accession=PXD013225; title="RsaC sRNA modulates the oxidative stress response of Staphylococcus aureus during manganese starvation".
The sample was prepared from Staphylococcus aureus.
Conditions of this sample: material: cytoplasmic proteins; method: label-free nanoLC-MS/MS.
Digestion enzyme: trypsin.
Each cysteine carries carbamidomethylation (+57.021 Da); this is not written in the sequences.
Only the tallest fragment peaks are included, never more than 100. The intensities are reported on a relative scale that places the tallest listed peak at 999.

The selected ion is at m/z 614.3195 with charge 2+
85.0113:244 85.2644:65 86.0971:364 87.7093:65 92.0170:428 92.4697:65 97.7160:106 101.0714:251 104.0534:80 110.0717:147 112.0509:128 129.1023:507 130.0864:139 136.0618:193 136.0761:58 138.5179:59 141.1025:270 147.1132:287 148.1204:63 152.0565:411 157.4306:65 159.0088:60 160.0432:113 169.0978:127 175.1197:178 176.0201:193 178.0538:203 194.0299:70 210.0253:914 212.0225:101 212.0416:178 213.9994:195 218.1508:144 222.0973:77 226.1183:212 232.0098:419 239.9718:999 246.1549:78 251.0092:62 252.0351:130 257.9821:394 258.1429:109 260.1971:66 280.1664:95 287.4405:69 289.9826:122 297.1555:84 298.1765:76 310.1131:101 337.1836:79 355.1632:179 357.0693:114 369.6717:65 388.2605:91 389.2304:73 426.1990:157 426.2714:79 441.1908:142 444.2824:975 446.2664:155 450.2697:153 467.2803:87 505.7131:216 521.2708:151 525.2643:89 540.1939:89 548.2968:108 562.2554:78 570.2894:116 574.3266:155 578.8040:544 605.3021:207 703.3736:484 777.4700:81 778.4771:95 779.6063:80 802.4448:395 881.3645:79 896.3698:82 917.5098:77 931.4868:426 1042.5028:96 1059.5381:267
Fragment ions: [(175.1197, "y1 +R"), (246.1549, "y2 +A"), (446.2664, "y4 +SI"), (574.3266, "y5 +Q"), (703.3736, "y6 +E"), (802.4448, "y7 +V"), (931.4868, "y8 +E"), (1059.5381, "y9 +Q"), (578.8040, "y10²⁺ +P"), (169.0978, "b2 +AP"), (297.1555, "b3 +Q"), (426.1990, "b4 +E"), (525.2643, "b5 +V"), (1042.5028, "y9-NH3"), (521.2708, "y9-H2O²⁺"), (570.2894, "y10-NH3²⁺"), (141.1025, "a2"), (355.1632, "PQE internal"), (86.0971, "imm L/I"), (101.0714, "imm Q")]
Call: APQEVEQSIAR (prob. 99%)
PTMs: none
Formula: C51H86N16O19
Theoretical neutral mass: 1226.6255 Da
Error: -0.9 ppm
Cleavages seen: 9 of 10
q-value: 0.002
Precursor neutral mass: 1226.624 Da